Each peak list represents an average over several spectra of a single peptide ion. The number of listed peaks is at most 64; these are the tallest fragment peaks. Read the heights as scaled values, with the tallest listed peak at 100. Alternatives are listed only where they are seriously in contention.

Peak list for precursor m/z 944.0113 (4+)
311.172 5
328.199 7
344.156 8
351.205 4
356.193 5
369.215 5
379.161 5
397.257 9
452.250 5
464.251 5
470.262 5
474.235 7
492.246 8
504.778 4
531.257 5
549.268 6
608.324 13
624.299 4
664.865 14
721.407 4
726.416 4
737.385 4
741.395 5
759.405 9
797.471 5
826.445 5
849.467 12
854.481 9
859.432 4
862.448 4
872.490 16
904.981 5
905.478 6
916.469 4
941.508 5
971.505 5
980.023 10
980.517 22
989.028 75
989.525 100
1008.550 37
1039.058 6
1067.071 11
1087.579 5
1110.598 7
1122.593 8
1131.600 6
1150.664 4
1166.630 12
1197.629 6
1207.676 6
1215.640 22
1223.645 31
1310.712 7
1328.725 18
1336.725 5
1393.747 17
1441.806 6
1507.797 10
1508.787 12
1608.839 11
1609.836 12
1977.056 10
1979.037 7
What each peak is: internal-SQQ at 344.156, internal-AQGV at 356.193, internal-PASL at 369.215, b4+ at 379.161, y3+ at 397.257, a5+ at 464.251, internal-PASLT at 470.262, b5-H2O+ at 474.235, b5+ at 492.246, y9++ at 504.778, b6-H2O+ at 531.257, b6+ at 549.268, b8-H2O+ at 741.395, b8+ at 759.405, b9-H2O+ at 854.481, b9+ at 872.490, y17++ at 904.981, y17++ isotope at 905.478, b10-H2O+ at 941.508, y19-H2O++ at 980.023, y19-NH3++ at 980.517, y19++ at 989.028, y19++ isotope at 989.525, y9+ at 1008.550, y21++ at 1067.071, b11+ at 1087.579, y22-NH3++ at 1122.593, y23++ at 1166.630, b12-H2O+ at 1197.629, b12+ at 1215.640, y11+ at 1223.645, b13-H2O+ at 1310.712, b13+ at 1328.725, y12+ at 1336.725, y13+ at 1393.747, b14+ at 1441.806, y14+ at 1507.797, y14+ isotope at 1508.787, y15+ at 1608.839, y15+ isotope at 1609.836, y19+ at 1977.056
Best hit: YAGSLGPLLSQQLIAQGVPASLTNGINTPDSQIAHLK
P(correct): 99%
Also possible: none
Modifications: none; Cleavages seen: 19 of 36; Stretches of unproven order: Y1-S4, P7-L8, S10-Q11, A15-Q16, G17-V18, P19-A20, S21-L22, N27-T28, P29-A34, H35-K37

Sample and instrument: Species of origin: Escherichia coli. Note that fragmentation was by HCD.